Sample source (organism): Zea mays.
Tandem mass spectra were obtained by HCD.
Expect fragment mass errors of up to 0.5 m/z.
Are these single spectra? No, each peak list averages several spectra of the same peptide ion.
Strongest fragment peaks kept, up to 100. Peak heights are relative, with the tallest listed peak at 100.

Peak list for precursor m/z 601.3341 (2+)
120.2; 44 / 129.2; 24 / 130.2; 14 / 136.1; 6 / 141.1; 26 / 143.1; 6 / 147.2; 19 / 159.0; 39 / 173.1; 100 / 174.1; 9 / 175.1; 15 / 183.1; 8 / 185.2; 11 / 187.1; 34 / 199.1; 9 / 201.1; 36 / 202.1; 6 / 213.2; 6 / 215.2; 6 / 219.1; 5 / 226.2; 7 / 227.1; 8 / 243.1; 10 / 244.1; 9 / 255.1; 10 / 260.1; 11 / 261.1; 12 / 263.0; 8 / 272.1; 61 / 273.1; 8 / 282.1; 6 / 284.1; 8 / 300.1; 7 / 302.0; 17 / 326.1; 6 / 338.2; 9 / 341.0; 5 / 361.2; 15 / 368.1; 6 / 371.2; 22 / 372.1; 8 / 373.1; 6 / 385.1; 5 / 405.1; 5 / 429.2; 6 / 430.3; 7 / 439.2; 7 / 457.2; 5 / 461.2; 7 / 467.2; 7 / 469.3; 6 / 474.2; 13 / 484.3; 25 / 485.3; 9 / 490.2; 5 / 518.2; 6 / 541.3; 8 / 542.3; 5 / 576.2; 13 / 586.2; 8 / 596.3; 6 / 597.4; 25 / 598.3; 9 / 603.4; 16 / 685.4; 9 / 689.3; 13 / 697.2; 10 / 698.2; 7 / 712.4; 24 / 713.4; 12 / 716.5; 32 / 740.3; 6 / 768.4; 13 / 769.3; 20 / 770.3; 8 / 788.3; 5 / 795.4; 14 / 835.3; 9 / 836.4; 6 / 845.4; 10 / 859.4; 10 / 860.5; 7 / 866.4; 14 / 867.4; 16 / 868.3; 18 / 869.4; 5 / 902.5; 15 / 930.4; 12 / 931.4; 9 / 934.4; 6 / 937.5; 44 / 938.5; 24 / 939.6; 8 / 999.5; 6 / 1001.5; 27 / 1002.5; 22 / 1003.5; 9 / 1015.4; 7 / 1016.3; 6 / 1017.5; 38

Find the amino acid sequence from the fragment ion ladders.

The precursor's neutral mass is 1200.654 Da, given m/z 601.3341 and charge 2+.

y series from the C-terminal end, starting value H2O + H+ (19.018):
y1 175.1: +156.1 = R
y3 371.2: +196.1 = possibly P + V (order not shown)
y4 484.3: +113.1 = L/I
y5 597.4: +113.1 = L/I
y6 712.4: +115.0 = D
y7 859.4: +147.0 = a gap consistent with F, or M(+15.99)
y9 1001.5: +142.1 = a gap consistent with A + A
Going from the last y ion to the whole peptide (MH+): 200.2 = possibly A + E, or C + P, or L/I + S, or T + V (order not shown)

Stepping through the b ions from the N-terminus, beginning from a proton (1.007):
b2 201.1: +200.1 = possibly A + E, or C + P, or L/I + S, or T + V (order not shown)
b? 490.2: +289.1 = possibly C + W (order not shown)

What the steps support is [gap 200.1][gap 142.1][gap 147.0]DLL[gap 196.1]R; they leave the rest open. L = Leu or Ile.

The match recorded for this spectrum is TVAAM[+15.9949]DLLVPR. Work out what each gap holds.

TV weighs 200.116, for the gap of 200.1.
AA weighs 142.074, for the gap of 142.1.
M[+15.9949] weighs 147.035, for the gap of 147.0.
VP weighs 196.121, for the gap of 196.1.
Peptide mass: 1200.654 Da (calculated).

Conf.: confident
Annotation:
175.1  y1+ +R
371.2  y3+ +VP
484.3  y4+ +L
597.4  y5+ +L
712.4  y6+ +D
859.4  y7+ +M[+15.9949]
430.3  y7++
1001.5  y9+ +AA
201.1  b2+ +TV
490.2  b5+ +AAM[+15.9949]
255.1  y2-NH3+
467.2  y4-NH3+
183.1  b2-H2O+
173.1  a2+
902.5  a9+
999.5  a10+
272.1  y2+ or b3+
930.4  y8+ or b9+
372.1  y3+ iso1
485.3  y4+ iso1
598.3  y5+ iso1
713.4  y6+ iso1